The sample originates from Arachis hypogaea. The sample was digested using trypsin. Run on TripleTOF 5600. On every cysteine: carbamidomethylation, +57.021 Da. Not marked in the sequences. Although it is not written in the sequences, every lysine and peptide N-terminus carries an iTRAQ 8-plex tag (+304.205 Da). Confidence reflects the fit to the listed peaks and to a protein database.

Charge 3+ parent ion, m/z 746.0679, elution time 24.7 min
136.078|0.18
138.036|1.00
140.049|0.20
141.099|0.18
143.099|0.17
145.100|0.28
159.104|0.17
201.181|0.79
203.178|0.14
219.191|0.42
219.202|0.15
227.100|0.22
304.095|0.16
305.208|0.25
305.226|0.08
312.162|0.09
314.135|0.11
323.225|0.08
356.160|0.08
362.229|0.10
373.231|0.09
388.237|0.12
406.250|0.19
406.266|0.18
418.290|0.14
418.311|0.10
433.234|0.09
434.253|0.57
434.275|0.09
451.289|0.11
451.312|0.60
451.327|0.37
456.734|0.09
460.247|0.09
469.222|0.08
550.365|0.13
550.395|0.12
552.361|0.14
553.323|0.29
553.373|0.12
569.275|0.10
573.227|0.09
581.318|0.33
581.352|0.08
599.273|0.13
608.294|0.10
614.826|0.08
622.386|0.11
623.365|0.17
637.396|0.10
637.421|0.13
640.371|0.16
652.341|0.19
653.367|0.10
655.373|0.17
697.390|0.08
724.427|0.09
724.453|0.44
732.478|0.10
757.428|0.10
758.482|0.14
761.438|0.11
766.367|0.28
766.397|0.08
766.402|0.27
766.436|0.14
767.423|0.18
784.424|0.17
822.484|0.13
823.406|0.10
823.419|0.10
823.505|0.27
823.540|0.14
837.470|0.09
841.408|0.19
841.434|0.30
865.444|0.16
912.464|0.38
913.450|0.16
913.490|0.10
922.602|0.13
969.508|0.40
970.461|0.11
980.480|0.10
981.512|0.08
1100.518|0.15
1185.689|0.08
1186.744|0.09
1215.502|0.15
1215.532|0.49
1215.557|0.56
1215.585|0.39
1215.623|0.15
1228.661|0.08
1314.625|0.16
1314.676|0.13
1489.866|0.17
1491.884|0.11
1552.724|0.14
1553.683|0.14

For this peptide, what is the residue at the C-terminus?
Residue: lysine (K).

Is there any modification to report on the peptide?
Negative.

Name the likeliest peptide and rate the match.
TFSGSGAGMDVVVSSVK, probability 99%

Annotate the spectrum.
y1 451.312 | y2 550.395 | y3 637.421 | y4 724.453 | y5 823.505 | y6 922.602 | b1 406.266 | b2 553.323 | b3 640.371 | b4 697.390 | b5 784.424 | b6 841.434 | b7 912.464 | b8 969.508 | b9 1100.518 | b10 1215.557 | b11 1314.625 | b5-H2O 766.402 | b6-H2O 823.419 | internal GMD 304.095

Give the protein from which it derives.
2-isopropylmalate synthase (Ahy_B09g099473, A0A444XTV0), residues 592 to 608; the same sequence is also encoded elsewhere (other genes: 1).

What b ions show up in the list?
b1, b2, b3, b4, b5, b6, b7, b8, b9, b10 and b11.

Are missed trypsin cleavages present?
None.